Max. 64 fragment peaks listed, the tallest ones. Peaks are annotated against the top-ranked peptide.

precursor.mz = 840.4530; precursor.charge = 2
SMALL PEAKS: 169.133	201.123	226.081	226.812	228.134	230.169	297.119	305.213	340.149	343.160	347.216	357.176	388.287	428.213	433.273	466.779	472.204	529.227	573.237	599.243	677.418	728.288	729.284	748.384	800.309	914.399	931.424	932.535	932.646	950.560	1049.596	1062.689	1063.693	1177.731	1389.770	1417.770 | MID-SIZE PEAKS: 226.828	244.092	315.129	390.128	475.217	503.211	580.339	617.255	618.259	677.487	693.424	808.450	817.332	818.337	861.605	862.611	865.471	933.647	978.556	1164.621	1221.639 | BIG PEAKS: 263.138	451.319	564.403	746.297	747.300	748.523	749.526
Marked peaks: 263.138 (y2), 433.273 (b1), 580.339 (b2), 693.424 (b3), 808.450 (b4), 865.471 (b5), 978.556 (b6), 1049.596 (b7), 1164.621 (b8), 1221.639 (b9), 1417.770 (b11), 950.560 (a6), 1389.770 (a11), 305.213 (intact tag)
Best hit: [+304.2071]-QFLDGIADGPVPF (confident, 99%)
Mods: a TMTpro tag on the N-terminus
Chemical formula: C73[13C]7H119N15[15N]2O22
Precursor mass error: +1.4 ppm
Matched intensity: 21%
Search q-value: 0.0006
Precursor neutral mass: 1678.891 Da

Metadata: Proteolysis: trypsin. MS/MS acquired on Orbitrap Fusion Lumos.